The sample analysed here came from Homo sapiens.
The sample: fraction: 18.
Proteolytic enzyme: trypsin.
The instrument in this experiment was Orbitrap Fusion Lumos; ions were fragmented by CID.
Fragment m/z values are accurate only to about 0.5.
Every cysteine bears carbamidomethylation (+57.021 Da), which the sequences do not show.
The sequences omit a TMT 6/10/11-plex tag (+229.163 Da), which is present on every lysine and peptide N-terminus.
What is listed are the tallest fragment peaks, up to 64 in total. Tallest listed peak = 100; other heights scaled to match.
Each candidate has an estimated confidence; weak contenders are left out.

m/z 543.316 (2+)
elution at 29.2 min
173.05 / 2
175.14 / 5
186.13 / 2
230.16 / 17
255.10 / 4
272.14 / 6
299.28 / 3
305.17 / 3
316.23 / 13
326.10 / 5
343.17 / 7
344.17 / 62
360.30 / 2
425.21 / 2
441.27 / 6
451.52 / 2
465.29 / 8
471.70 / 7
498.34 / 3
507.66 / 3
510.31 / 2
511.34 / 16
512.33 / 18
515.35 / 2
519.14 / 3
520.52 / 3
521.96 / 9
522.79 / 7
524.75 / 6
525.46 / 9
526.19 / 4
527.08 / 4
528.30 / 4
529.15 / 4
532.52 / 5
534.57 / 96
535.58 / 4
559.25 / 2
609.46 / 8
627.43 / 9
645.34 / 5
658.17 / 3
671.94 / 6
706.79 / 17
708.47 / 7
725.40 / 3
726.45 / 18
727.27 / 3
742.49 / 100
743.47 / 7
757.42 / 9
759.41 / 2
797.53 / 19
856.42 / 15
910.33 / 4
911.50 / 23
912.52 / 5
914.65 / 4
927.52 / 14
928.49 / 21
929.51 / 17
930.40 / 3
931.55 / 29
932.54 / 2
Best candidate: NPVSVANR [99%]
Modifications: only the fixed ones
Formula: C43[13C]4H81N14[15N]O14
Calculated mass: 1084.6192 Da
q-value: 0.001
Precursor neutral mass: 1084.617 Da
Residues the ladder does not order: V3-S4
Ion assignments:
* 175.14 = y1
* 230.16 = y4(2+)
* 272.14 = y2-NH3
* 316.23 = a1
* 343.17 = y3-NH3
* 344.17 = b1
* 360.30 = y3
* 441.27 = b2
* 512.33 = a3
* 534.57 = prec-H2O(2+)
* 609.46 = b4-H2O
* 627.43 = b4
* 645.34 = y6
* 708.47 = b5-H2O
* 725.40 = y7-NH3
* 726.45 = b5
* 727.27 = b5 13C
* 742.49 = y7
* 743.47 = y7 13C
* 797.53 = b6
* 911.50 = b7
* 912.52 = b7 13C